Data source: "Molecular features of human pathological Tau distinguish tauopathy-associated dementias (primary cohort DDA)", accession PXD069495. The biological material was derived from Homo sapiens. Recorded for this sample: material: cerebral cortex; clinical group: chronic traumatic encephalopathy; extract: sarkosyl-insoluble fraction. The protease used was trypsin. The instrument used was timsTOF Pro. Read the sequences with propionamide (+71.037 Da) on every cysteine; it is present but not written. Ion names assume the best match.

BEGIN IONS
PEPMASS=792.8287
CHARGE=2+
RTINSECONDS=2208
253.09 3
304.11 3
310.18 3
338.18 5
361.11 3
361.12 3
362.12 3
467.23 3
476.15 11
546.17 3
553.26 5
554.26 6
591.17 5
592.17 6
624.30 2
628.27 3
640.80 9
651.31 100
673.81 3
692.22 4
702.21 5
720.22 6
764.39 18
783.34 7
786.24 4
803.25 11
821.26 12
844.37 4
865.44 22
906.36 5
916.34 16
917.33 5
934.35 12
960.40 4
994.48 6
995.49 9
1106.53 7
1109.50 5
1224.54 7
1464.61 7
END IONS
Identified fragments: 338.18 y2 | 467.23 y3 | 554.26 y4 | 651.31 y5 | 764.39 y6 | 865.44 y7 | 994.48 y8 | 1109.50 y9 | 1224.54 y10 | 361.12 b3 | 476.15 b4 | 591.17 b5 | 720.22 b6 | 821.26 b7 | 934.35 b8 | 702.21 b6-18 | 803.25 b7-18 | 916.34 b8-18 | 692.22 a6 | 906.36 a8
Top hit: CGEDDETIPSEYR
Est. probability: 0.99
PTMs: only the fixed ones
Intensity explained: 74%
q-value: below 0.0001
Protein match: Calpastatin (CAST, P20810)
Residues: 328-340
Observed mass: 1583.643 Da
Order not fixed by the main ion series: C1-E3, Y12-R13